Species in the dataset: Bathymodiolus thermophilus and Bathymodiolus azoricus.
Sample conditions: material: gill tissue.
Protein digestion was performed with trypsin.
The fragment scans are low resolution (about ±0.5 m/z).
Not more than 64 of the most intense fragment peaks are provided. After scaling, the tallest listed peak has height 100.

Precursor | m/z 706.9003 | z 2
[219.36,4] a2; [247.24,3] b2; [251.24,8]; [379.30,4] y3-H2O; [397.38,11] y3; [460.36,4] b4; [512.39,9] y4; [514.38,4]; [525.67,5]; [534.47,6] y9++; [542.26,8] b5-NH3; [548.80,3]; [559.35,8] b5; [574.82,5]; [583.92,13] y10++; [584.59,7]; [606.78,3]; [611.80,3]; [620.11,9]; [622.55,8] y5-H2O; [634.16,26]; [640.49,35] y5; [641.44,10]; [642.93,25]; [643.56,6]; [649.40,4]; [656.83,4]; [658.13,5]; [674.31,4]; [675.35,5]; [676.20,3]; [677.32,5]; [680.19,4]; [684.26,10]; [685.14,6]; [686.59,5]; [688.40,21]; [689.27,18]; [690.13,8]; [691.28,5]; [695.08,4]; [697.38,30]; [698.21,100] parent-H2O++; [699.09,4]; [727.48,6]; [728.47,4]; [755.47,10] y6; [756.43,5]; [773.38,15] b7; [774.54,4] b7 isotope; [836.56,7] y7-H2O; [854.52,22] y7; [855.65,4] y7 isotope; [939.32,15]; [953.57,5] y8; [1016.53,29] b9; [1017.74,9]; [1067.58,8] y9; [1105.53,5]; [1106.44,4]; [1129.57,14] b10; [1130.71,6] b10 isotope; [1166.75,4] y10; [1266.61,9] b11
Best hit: FVVNVVDKDLHK
Match confidence: almost certain
Chemical formula: C65H105N17O18 | Theoretical neutral mass: 1411.7823 Da | Precursor error: +2.6 ppm | Intensity explained: 54% | Observed mass: 1411.786 Da | Residues whose order the peaks leave open: F1-V2